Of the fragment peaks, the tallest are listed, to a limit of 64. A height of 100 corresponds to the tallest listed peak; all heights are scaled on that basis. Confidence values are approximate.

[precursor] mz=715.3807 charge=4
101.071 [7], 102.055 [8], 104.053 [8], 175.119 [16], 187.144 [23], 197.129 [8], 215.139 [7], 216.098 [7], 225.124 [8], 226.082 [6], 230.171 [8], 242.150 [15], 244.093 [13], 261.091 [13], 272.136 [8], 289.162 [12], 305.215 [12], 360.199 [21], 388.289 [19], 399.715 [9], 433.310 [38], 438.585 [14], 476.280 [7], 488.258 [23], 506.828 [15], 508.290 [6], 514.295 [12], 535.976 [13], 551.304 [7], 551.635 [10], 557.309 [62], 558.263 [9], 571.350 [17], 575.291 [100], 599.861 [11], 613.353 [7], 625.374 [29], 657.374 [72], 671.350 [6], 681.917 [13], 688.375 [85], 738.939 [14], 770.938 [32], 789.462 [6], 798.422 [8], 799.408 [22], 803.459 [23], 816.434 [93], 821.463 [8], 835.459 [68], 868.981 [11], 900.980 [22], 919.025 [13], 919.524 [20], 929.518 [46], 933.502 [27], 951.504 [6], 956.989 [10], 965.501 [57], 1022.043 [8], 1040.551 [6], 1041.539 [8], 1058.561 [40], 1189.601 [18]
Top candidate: [TMTpro]-KK[TMTpro]M[Oxidation]EGDLNEMEIQLSQANR (80%); alternatively K[TMTpro]K[TMTpro]M[Oxidation]EGDLNEMEIQLSQANR (20%)
Neutral mass: 2857.494 Da
Marked peaks (top candidate):
101.071 [7] [imm Q], 102.055 [8] [imm E], 104.053 [8] [imm M], 175.119 [16] [y1], 187.144 [23] [unknown], 197.129 [8] [unknown], 215.139 [7] [unknown], 216.098 [7] [int(SQ)], 225.124 [8] [unknown], 226.082 [6] [int(NE-H2O)], 230.171 [8] [unknown], 242.150 [15] [int(IQ)], 244.093 [13] [int(NE)], 261.091 [13] [int(EM)], 272.136 [8] [y2-NH3], 289.162 [12] [y2], 305.215 [12] [intact tag], 360.199 [21] [y3], 388.289 [19] [unknown], 399.715 [9] [y7-H2O^2+], 433.310 [38] [b1], 438.585 [14] [b6^3+], 476.280 [7] [b7^3+], 488.258 [23] [y4], 506.828 [15] [b3^2+], 508.290 [6] [unknown], 514.295 [12] [b8^3+], 535.976 [13] [unknown], 551.304 [7] [unknown], 551.635 [10] [unknown], 557.309 [62] [b9^3+], 558.263 [9] [y5-NH3], 571.350 [17] [b4^2+], 575.291 [100] [y5], 599.861 [11] [b5^2+], 613.353 [7] [unknown], 625.374 [29] [unknown], 657.374 [72] [b6^2+], 671.350 [6] [y6-NH3], 681.917 [13] [unknown], 688.375 [85] [y6], 738.939 [14] [unknown], 770.938 [32] [b8^2+], 789.462 [6] [unknown], 798.422 [8] [y7-H2O], 799.408 [22] [y7-NH3], 803.459 [23] [unknown], 816.434 [93] [y7], 821.463 [8] [unknown], 835.459 [68] [b9^2+], 868.981 [11] [unknown], 900.980 [22] [b10^2+], 919.025 [13] [unknown], 919.524 [20] [unknown], 929.518 [46] [y8], 933.502 [27] [unknown], 951.504 [6] [unknown], 956.989 [10] [b11-NH3^2+], 965.501 [57] [b11^2+], 1022.043 [8] [b12^2+], 1040.551 [6] [y9-H2O], 1041.539 [8] [y9-NH3], 1058.561 [40] [y9], 1189.601 [18] [y10]

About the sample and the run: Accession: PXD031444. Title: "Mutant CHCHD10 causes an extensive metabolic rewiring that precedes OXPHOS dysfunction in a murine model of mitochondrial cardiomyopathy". The biological source of the sample is Mus musculus. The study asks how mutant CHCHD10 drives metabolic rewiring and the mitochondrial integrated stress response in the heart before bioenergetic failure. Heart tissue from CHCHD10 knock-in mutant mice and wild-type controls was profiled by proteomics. The sample: material: heart. The peptides result from digestion with trypsin. Acquired on Orbitrap Fusion Lumos with HCD.